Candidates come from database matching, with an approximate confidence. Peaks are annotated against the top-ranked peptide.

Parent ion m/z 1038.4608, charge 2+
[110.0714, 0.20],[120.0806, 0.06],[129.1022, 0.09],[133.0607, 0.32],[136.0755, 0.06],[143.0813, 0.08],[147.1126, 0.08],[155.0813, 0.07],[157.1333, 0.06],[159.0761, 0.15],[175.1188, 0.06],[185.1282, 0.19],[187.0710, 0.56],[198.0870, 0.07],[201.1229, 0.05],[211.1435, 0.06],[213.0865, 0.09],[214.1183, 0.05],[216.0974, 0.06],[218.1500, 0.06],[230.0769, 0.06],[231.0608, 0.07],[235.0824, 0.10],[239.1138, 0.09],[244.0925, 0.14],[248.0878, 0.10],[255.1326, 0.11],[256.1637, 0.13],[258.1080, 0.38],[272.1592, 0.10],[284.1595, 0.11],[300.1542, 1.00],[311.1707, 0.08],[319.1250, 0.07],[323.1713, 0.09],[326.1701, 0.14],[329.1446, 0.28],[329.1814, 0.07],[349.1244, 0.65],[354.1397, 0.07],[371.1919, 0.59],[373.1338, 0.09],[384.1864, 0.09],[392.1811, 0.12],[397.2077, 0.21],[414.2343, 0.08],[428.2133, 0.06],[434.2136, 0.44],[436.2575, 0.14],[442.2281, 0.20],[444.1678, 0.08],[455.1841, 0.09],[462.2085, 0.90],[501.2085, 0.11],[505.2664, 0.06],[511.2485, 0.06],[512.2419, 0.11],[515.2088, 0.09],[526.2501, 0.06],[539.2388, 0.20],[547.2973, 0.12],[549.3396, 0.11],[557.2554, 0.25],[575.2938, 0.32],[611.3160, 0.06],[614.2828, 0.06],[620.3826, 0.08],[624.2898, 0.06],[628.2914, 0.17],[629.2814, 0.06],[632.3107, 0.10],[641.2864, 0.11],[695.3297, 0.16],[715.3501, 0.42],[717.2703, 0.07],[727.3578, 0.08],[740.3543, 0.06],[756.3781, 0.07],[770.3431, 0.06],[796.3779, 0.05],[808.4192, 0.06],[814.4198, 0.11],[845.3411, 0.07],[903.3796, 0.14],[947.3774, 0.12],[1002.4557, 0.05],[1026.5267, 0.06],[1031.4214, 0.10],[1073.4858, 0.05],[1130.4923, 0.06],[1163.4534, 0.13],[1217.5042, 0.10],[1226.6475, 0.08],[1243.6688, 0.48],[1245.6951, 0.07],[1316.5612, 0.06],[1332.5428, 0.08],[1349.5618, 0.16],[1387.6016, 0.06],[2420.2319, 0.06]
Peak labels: y1 +N = 133.0607 | y2 +D = 248.0878 | y3 +A = 319.1250 | y8 = 947.3774 | y10 +SE = 1163.4534 | y12 +SV = 1349.5618 | b2 +DA = 187.0710 | b3 +L = 300.1542 | b4 +A = 371.1919 | b5 +A = 442.2281 | b6 +D = 557.2554 | b7 +A = 628.2914 | b8 +V = 727.3578 | y2-H2O = 230.0769 | y2-NH3 = 231.0608 | y12-NH3 = 1332.5428 | b6-H2O = 539.2388 | b9-H2O = 796.3779 | a2 = 159.0761 | a3 = 272.1592 | a5 = 414.2343 | internal ALA = 256.1637 | internal AAD = 258.1080 | internal AADA = 329.1446 | internal SEH = 354.1397 | internal SEHT = 455.1841 | internal HTFD = 501.2085 | Imm-H = 110.0714 | Imm-F = 120.0806
Rank 1: DALAADAVSVSEHTFDQADN
Posterior probability: 0.99
Modifications: none | Formula: C86H130N24O36 | Calculated monoisotopic mass: 2074.9080 Da | Mass error: -0.4 ppm | Matched intensity: 40% | Bond coverage: 12 of 19 | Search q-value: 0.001 | Observed mass: 2074.907 Da | Order not shown by the fragments: D1-A2, S9-V10, S11-E12, H13-Q17

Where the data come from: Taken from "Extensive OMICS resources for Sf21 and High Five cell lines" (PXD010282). Organisms in this study: Spodoptera frugiperda and Trichoplusia ni. Sample details: strain: Sf21; material: cells; extract: tryptic peptides, high pH reversed-phase prefractionated; method: MaxQuant Andromeda peak list, HCD FTMS. Digestion was done with trypsin. Multiply charged fragments may be listed at their singly charged m/z, since the data were charge-deconvoluted.